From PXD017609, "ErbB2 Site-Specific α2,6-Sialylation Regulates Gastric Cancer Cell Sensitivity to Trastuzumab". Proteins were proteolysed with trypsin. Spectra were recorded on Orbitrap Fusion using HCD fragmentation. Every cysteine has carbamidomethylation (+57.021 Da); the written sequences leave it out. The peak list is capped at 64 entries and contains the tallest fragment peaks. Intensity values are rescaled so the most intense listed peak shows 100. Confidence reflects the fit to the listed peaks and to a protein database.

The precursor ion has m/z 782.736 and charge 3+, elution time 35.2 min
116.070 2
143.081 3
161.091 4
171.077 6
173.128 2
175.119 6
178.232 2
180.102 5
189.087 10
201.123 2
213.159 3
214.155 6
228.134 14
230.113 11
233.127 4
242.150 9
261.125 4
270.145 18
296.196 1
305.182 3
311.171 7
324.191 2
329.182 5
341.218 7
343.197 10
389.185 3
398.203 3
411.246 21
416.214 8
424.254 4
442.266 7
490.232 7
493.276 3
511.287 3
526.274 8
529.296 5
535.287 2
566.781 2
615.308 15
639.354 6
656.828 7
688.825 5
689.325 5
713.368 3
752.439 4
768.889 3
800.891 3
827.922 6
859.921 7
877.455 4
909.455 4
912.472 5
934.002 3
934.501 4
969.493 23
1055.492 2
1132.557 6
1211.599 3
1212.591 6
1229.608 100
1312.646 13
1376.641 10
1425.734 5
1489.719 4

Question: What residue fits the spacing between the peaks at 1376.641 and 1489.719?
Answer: Taking the difference yields 113.078, in agreement with leucine or isoleucine (L/I), residue mass 113.084.

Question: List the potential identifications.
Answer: STVQLVTQLM(+15.99)PYGCLLDHVR 0.99

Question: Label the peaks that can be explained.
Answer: 161.091 [a2], 171.077 [b2-H2O], 173.128 [internal-TV-CO], 175.119 [y1], 189.087 [b2], 201.123 [internal-TV], 213.159 [internal-LV], 214.155 [internal-QL-CO], 228.134 [internal-VQ], 230.113 [internal-TQ], 242.150 [internal-QL], 261.125 [internal-LM(+15.99)], 270.145 [b3-H2O], 311.171 [internal-TVQ-H2O], 329.182 [internal-TVQ], 341.218 [internal-VQL], 343.197 [internal-TQL], 389.185 [internal-QLM(+15.99)], 398.203 [b4-H2O], 411.246 [y3], 416.214 [b4], 442.266 [internal-TVQL], 490.232 [internal-TQLM(+15.99)], 511.287 [b5-H2O], 526.274 [y4], 529.296 [b5], 566.781 [y9++], 615.308 [y10++], 639.354 [y5], 656.828 [y11-CH4SO++], 688.825 [y11++], 689.325 [y11++ M+1], 752.439 [y6], 800.891 [y13-NH3++], 827.922 [y14-CH4SO++], 859.921 [y14++], 877.455 [y15-CH4SO++], 909.455 [y15++], 912.472 [y7], 969.493 [y8], 1132.557 [y9], 1211.599 [y10-H2O], 1212.591 [y10-NH3], 1229.608 [y10], 1312.646 [y11-CH4SO], 1376.641 [y11], 1425.734 [y12-CH4SO], 1489.719 [y12]

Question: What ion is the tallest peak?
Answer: The ion y10 accounts for m/z 1229.608: the last 10 residues (PYGCLLDHVR), charge 1+.

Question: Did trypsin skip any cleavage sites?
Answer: None.